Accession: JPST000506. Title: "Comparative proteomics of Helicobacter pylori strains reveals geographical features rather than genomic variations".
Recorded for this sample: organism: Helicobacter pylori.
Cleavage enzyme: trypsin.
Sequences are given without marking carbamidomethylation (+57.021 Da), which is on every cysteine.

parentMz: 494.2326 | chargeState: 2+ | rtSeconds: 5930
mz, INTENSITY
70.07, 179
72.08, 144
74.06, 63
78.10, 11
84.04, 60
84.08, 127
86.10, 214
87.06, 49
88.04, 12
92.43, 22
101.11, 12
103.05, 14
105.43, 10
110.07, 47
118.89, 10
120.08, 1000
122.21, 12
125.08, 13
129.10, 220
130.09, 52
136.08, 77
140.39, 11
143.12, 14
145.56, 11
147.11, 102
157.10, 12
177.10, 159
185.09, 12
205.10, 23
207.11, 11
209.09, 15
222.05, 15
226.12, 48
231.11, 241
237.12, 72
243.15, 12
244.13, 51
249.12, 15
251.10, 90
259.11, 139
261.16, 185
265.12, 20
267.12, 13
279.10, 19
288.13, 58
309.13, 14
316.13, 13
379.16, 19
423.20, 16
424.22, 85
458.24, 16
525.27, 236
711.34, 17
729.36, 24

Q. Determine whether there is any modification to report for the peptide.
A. Yes. Modification entry: cyclisation to pyroglutamate on the N-terminus.

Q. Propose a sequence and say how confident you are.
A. [Gln->pyro-Glu]-QFGFTYNK - almost certain

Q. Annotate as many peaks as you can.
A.
ion	m/z
imm(T)	74.06
a1	84.04
imm(K-NH3)	84.08
imm(N)	87.06
imm(K)	101.11
imm(F)	120.08
y1-H2O	129.10
y1-NH3	130.09
imm(Y)	136.08
y1	147.11
int. FG-CO	177.10
int. FG	205.10
a2	231.11
int. TY-CO	237.12
y2-H2O	243.15
y2-NH3	244.13
int. FT	249.12
b2	259.11
y2	261.16
int. TY	265.12
a3	288.13
b3	316.13
int. TYN	379.16
y3	424.22
y4	525.27
y6-H2O	711.34
y6	729.36

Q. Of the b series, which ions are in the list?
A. b2 and b3.

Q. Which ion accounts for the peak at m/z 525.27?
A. Peak at m/z 525.27, assigned y4: the last 4 residues (TYNK), charge 1+.

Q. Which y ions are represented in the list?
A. y1, y2, y3, y4 and y6.